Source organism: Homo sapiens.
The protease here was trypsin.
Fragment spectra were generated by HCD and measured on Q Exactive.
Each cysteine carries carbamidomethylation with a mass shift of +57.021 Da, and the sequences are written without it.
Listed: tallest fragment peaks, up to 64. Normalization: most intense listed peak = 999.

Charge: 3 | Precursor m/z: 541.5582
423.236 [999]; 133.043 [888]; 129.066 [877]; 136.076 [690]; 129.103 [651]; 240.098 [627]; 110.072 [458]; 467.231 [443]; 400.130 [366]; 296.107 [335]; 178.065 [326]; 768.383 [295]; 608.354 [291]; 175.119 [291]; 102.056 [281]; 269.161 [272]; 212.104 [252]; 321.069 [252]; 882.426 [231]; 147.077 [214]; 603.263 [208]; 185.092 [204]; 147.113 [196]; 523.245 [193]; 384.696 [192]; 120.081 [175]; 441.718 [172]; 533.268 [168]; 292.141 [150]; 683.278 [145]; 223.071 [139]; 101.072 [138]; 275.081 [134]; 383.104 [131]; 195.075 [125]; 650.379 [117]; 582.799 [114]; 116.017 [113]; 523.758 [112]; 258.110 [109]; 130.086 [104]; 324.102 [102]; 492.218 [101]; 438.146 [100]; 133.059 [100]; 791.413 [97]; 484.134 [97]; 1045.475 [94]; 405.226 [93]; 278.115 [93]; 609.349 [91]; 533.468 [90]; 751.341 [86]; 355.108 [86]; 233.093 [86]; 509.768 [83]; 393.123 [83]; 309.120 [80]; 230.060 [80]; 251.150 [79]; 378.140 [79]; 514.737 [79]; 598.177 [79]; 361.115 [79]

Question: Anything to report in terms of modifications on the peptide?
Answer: No, none.

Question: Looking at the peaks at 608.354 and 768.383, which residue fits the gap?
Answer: The step is 160.029; cysteine (C) with carbamidomethylation has residue mass 160.031 and matches it.

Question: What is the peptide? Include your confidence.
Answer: EQCCYNCGKPGHL, 0.99

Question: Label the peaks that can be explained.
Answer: y4 = 423.236, Imm-C(cam) = 133.043, Imm-Y = 136.076, b2-H2O = 240.098, Imm-H = 110.072, b3-H2O = 400.130, internal CY-CO = 296.107, y7 = 768.383, y6 = 608.354, a1 = 102.056, y2 = 269.161, internal CC = 321.069, y8 = 882.426, y10^2 = 603.263, y9^2 = 523.245, y7^2 = 384.696, y8^2 = 441.718, internal PGH = 292.141, y11^2 = 683.278, Imm-Q = 101.072, internal NC = 275.081, b2 = 258.110, internal CY = 324.102, internal CYN = 438.146, internal CCY = 484.134, y4-H2O = 405.226, internal YN = 278.115, y2-H2O = 251.150, y9-NH3^2 = 514.737, internal CCYN = 598.177

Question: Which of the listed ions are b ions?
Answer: b2.

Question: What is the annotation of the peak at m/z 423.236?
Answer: m/z: 423.236 | Ion: y4 | Description: the last 4 residues (PGHL), charge 1+

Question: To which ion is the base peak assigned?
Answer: Identity of m/z 423.236: y4 - the last 4 residues (PGHL), charge 1+.

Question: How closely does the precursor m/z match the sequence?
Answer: The expected m/z is 541.5551, making the error +5.7 ppm.